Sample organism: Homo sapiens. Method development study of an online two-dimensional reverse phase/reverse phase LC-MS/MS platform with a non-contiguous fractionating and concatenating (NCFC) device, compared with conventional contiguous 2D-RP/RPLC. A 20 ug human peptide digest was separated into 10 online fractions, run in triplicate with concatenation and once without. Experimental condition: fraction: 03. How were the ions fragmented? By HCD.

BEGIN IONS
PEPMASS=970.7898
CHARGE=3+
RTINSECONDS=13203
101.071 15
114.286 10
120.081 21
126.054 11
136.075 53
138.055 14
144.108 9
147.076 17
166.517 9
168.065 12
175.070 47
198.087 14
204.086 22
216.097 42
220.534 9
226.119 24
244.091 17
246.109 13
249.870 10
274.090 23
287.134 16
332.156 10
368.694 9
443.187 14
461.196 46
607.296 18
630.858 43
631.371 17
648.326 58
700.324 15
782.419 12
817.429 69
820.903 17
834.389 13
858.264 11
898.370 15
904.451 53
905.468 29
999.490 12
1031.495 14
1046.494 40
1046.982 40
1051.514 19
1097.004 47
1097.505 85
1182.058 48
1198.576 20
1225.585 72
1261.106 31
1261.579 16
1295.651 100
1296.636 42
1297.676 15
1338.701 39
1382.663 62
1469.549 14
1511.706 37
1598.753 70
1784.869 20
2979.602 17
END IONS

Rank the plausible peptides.
SSSQASGITGSYSVSESPFFSPIHLHSN, 0.99

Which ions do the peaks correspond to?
[(101.071, "imm Q"), (120.081, "imm F"), (136.075, "imm Y"), (147.076, "a2"), (175.070, "b2"), (198.087, "SQ-H2O internal"), (216.097, "SQ internal"), (244.091, "b3-H2O"), (246.109, "TGS internal"), (287.134, "SQA internal"), (332.156, "SPF internal"), (443.187, "b5-H2O"), (461.196, "b5"), (607.296, "y5"), (648.326, "y11++"), (700.324, "b8-H2O"), (817.429, "y7"), (904.451, "y8"), (1046.494, "y19++"), (1051.514, "y9"), (1097.004, "y20++"), (1097.505, "y20++ 13C"), (1182.058, "y22++"), (1198.576, "y10"), (1225.585, "y23++"), (1261.106, "y24++"), (1295.651, "y11"), (1382.663, "y12"), (1511.706, "y13"), (1598.753, "y14"), (1784.869, "y16")]

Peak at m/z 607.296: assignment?
m/z 607.296: y5, the last 5 residues (HLHSN), charge 1+.

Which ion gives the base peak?
The peak at m/z 1295.651 is y11: the last 11 residues (PFFSPIHLHSN), charge 1+.

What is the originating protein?
Mitotic interactor and substrate of PLK1 (MISP, Q8IVT2), residues 588 to 615.

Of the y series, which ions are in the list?
y5, y7, y8, y9, y10, y11, y12, y13, y14, y16, y19, y20, y22, y23 and y24.